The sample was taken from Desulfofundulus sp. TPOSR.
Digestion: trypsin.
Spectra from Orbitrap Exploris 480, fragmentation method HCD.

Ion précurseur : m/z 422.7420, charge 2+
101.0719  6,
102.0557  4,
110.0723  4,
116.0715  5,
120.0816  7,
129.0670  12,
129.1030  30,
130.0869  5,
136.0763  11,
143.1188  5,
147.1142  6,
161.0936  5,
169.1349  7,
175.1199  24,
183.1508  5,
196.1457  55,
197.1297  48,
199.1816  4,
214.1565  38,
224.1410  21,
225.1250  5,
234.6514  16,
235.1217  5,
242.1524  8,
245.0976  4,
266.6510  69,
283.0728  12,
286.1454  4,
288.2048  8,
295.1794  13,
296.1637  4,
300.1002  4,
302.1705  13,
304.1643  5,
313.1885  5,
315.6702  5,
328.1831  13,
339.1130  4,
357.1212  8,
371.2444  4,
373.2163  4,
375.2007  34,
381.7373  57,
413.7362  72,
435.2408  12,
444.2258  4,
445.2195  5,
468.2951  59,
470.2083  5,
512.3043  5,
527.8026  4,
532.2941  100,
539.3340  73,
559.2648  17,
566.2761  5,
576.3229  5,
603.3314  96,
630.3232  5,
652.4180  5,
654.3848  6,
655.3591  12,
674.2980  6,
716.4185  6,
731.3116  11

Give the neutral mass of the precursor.
That works out to 843.469 Da: (m/z − 1.00728) × 2.

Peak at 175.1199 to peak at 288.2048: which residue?
Measured gap 113.0849 versus residue mass 113.0841: a match to leucine or isoleucine (L/I).

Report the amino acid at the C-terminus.
R, that is, arginine.

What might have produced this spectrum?
1. QIAPM[+15.9949]IR (firm)

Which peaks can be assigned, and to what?
532.2941 -> y4 | 603.3314 -> y5 | 539.3340 -> y5-CH4SO | 413.7362 -> prec-H2O++ | 266.6510 -> y4++ | 468.2951 -> y4-CH4SO | 214.1565 -> a2 | 175.1199 -> y1 | 224.1410 -> b2-H2O | 234.6514 -> y4-CH4SO++ | 302.1705 -> y5++ | 295.1794 -> b3-H2O | 435.2408 -> y3 | 288.2048 -> y2 | 242.1524 -> b2 | 716.4185 -> y6 | 101.0719 -> a1 | 225.1250 -> b2-NH3 | 652.4180 -> y6-CH4SO | 313.1885 -> b3 | 296.1637 -> b3-NH3 | 245.0976 -> internal-PM[+15.9949] | 371.2444 -> y3-CH4SO

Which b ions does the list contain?
b2 and b3.

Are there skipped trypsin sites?
No.

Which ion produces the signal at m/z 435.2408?
The peak at m/z 435.2408 is y3: the last 3 residues (MIR), charge 1+.

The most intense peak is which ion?
What appears at m/z 532.2941 is y4, namely the last 4 residues (PMIR), charge 1+.